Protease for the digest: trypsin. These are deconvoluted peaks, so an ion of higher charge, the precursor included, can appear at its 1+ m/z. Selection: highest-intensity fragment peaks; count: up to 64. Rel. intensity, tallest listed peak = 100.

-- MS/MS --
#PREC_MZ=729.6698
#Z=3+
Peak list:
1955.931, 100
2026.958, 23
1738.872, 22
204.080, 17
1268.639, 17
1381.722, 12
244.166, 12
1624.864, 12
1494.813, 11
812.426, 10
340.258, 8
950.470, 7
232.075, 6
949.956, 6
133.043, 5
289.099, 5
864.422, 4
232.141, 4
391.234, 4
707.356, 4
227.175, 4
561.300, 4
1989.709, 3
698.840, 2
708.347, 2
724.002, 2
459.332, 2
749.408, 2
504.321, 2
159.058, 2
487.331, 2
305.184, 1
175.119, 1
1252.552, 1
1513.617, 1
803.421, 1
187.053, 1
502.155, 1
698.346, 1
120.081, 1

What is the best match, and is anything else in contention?
C(cam)AGC(cam)DELIFTRPYTAAEGR - almost certain

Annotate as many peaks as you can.
imm. F at 120.081; a1 at 133.043; y1 at 175.119; a2 at 204.080; int. LI at 227.175; b2 at 232.075; y2 at 232.141; b3 at 289.099; precursor-NH3+++ at 724.002; y14-H2O++ at 803.421; y14++ at 812.426; y8 at 864.422; y16++ at 949.956; y11 at 1268.639; y12 at 1381.722; y13 at 1494.813; y15 at 1738.872; y17 at 1955.931; y18 at 2026.958